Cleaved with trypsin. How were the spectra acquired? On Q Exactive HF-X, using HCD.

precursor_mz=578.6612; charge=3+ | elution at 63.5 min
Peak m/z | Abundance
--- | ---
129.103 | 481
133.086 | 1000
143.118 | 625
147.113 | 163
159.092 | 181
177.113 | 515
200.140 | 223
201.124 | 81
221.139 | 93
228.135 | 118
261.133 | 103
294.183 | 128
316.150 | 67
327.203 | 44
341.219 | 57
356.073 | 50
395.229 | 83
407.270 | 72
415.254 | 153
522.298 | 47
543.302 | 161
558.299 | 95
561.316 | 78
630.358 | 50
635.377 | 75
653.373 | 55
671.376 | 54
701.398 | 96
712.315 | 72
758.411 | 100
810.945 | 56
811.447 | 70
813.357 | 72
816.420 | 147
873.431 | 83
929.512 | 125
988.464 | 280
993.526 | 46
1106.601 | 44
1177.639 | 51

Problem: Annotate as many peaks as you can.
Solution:
  147.113 y1
  294.183 y2
  407.270 y3
  522.298 y4
  635.377 y5
  993.526 y8
  1106.601 y9
  1177.639 y10
  653.373 y11^2
  810.945 y14^2
  201.124 b2
  316.150 b3
  129.103 y1-H2O
  701.398 y12-NH3^2
  758.411 y13-H2O^2
  811.447 y14^2+i

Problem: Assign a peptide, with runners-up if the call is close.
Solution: LSDLKAIDDKIDLFK - 99%
Looks chimeric with: NLIDAGADVLR/2 at m/z 578.82, with b2 228.135, b3 341.219, y6 630.358, y8 816.420, y9 929.512